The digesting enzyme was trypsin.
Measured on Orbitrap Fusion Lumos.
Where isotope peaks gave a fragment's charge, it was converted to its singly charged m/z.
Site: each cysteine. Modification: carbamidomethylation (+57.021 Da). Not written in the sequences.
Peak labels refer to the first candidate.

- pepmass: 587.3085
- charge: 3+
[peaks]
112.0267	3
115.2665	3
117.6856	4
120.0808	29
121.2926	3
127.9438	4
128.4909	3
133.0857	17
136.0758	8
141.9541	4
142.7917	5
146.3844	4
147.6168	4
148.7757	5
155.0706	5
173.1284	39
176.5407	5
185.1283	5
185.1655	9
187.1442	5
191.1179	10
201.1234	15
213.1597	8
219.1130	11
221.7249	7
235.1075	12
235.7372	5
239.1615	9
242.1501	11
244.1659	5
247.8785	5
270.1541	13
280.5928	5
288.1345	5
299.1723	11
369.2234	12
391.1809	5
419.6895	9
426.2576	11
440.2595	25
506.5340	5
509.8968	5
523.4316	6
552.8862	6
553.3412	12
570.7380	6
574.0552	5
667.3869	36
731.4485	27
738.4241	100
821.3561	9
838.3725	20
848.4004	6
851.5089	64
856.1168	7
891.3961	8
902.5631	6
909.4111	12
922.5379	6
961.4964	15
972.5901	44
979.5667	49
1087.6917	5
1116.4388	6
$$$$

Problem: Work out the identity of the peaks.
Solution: 270.1541 is y2, 369.2234 is y3, 440.2595 is y4, 553.3412 is y5, 667.3869 is y6, 738.4241 is y7, 851.5089 is y8, 426.2576 is y8++, 922.5379 is y9, 979.5667 is y10, 219.1130 is b2, 838.3725 is b8, 909.4111 is b9, 288.1345 is b3-H2O, 891.3961 is b9-H2O, 191.1179 is a2, 185.1283 is int(AL), 235.1075 is int(SF), 242.1501 is int(GAL), 299.1723 is int(LAN), 120.0808 is imm F

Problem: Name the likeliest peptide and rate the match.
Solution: FASFEAQGALANIAVDK[+8.0142] (secure)

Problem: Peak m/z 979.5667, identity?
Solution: At m/z 979.5667: y10, corresponding to the last 10 residues (GALANIAVDK), charge 1+.

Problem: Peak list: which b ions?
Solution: b2, b8 and b9.

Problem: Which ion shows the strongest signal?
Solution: That peak, m/z 738.4241, is y7: the last 7 residues (ANIAVDK), charge 1+.

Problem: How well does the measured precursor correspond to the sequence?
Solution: The computed m/z is 587.3083; the error is therefore +0.3 ppm.